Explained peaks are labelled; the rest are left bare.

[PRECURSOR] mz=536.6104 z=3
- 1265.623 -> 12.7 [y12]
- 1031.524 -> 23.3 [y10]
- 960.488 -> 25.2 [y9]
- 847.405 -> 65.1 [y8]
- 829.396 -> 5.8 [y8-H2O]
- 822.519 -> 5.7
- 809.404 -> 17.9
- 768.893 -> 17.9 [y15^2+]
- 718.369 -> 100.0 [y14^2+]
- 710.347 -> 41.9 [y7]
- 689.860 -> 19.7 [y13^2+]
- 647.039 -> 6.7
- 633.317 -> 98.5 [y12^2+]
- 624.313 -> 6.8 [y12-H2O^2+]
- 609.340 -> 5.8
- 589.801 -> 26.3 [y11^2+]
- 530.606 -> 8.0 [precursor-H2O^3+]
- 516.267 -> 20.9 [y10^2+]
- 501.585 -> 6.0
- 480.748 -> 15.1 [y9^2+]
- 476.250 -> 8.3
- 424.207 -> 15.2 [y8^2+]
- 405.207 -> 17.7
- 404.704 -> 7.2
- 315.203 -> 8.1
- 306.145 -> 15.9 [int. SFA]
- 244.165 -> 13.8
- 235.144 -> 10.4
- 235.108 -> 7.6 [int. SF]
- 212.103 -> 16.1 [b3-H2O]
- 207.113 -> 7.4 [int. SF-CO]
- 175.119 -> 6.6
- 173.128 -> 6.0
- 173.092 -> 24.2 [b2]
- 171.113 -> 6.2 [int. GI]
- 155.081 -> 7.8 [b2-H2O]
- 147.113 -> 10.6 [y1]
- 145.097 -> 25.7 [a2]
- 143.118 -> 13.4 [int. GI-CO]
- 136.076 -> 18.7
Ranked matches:
1. ATGISFAIHGNFSGTK	99%
Modified residues: none
Calculated mass: 1606.8104 Da
Cleavages seen: 10 of 15
From protein: Splicing factor 3B subunit 3 (SF3B3, Q15393)
Neutral mass: 1606.809 Da
Order taken from the database: G10-T15

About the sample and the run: The sample is from Homo sapiens. Experimental condition: strain: JVM2; material: nuclear protein extract; genotype: BioID2-SOX11 fusion; treatment: doxycycline 0.1 ug/mL and biotin 50 uM; time: 24 h; extract: streptavidin pull-down of biotinylated proteins. For digestion, trypsin was used. Instrument: Orbitrap Fusion Lumos (fragmentation by HCD).